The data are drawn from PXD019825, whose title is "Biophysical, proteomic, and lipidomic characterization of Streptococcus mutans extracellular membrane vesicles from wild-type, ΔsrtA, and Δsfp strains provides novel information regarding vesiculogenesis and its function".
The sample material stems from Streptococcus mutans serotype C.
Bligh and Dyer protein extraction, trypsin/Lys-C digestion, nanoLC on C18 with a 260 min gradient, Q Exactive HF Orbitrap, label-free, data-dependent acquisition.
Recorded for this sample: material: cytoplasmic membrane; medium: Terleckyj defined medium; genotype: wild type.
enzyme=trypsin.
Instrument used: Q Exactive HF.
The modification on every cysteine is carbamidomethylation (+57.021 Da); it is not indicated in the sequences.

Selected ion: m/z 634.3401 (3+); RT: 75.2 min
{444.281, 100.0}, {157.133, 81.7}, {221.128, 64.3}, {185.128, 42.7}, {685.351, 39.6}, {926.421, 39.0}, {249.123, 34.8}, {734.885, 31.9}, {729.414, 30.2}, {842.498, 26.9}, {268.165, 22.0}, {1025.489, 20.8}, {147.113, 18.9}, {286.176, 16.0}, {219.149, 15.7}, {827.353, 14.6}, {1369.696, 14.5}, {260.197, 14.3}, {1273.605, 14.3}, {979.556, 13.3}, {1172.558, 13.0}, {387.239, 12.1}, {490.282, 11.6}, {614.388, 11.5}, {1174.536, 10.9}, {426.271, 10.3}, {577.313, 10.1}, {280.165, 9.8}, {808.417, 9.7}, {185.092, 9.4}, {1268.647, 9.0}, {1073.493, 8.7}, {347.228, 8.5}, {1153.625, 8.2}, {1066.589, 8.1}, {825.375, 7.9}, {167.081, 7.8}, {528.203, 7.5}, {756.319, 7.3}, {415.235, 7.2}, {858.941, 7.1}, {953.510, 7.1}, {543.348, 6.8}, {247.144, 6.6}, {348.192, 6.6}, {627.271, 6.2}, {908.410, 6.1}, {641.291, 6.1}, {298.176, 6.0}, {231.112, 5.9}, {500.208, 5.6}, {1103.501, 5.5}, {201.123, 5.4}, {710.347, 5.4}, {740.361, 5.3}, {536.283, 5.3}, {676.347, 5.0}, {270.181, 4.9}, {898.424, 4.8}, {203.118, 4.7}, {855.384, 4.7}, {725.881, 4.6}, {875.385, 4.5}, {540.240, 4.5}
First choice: ALTFVTDSSHIDAVPSIK
Reliability: 99%
Theoretical neutral mass: 1899.9942 Da
Intensity explained: 76%
Backbone bonds with an ion: 16 of 17
Order not fixed by the main ion series: A1-L2
What each peak is: 147.11 -> y1; 260.20 -> y2; 347.23 -> y3; 444.28 -> y4; 543.35 -> y5; 614.39 -> y6; 729.41 -> y7; 842.50 -> y8; 979.56 -> y9; 490.28 -> y9 2+; 1066.59 -> y10; 1153.63 -> y11; 577.31 -> y11 2+; 1268.65 -> y12; 1369.70 -> y13; 685.35 -> y13 2+; 734.89 -> y14 2+; 808.42 -> y15 2+; 858.94 -> y16 2+; 185.13 -> b2; 286.18 -> b3; 426.27 -> y4-H2O; 676.35 -> y13-H2O 2+; 725.88 -> y14-H2O 2+; 268.17 -> b3-H2O; 415.24 -> b4-H2O; 157.13 -> a2; 167.08 -> internal-PS-H2O; 185.09 -> internal-PS; 201.12 -> internal-VT; 219.15 -> internal-FV-CO; 221.13 -> internal-TF-CO; 231.11 -> internal-TF-H2O; 247.14 -> internal-FV; 249.12 -> internal-TF; 280.17 -> internal-PSI-H2O; 298.18 -> internal-PSI; 348.19 -> internal-TFV